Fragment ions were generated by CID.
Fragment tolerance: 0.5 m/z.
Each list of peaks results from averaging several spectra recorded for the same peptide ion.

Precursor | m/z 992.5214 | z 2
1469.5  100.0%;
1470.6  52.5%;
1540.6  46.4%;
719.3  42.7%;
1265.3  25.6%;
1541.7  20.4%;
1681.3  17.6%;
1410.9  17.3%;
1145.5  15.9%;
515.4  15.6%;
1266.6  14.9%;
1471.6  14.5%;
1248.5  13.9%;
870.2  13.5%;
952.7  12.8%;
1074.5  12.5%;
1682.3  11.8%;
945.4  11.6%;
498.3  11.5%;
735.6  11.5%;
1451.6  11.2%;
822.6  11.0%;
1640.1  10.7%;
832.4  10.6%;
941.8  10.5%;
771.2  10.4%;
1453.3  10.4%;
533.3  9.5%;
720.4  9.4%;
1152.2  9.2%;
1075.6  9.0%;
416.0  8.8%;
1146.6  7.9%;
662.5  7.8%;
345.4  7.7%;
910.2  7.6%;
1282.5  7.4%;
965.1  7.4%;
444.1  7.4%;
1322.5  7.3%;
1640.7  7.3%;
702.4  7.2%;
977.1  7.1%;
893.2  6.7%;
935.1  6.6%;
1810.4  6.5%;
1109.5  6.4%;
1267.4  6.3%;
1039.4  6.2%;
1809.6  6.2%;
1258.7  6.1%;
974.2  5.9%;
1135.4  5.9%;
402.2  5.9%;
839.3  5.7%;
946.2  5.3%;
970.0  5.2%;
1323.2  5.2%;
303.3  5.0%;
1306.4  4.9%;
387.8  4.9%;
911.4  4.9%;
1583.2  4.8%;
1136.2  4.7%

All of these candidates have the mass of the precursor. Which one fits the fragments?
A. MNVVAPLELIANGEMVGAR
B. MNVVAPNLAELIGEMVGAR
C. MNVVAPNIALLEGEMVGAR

Choice B, MNVVAPNLAELIGEMVGAR.

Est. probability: 99%
Explained peaks:
* 1469.5 = y14
* 1470.6 = y14 isotope
* 1540.6 = y15
* 719.3 = y7
* 1541.7 = y15 isotope
* 1145.5 = y11
* 515.4 = b5 or y5-H2O
* 1248.5 = b12-NH3
* 870.2 = y17++
* 1074.5 = y10
* 945.4 = y9
* 498.3 = b5-NH3
* 735.6 = y14++
* 1451.6 = b14
* 1640.1 = y16
* 832.4 = y8
* 771.2 = y15++
* 533.3 = y5
* 720.4 = y7 isotope
* 1075.6 = y10 isotope
* 416.0 = a4
* 1146.6 = y11 isotope
* 662.5 = y6
* 444.1 = b4
* 1322.5 = b13
* 702.4 = y7-NH3
* 893.2 = b9-NH3
* 1039.4 = b10
* 1258.7 = y12
* 1135.4 = b11-NH3
* 402.2 = y4
* 839.3 = b8
* 303.3 = y3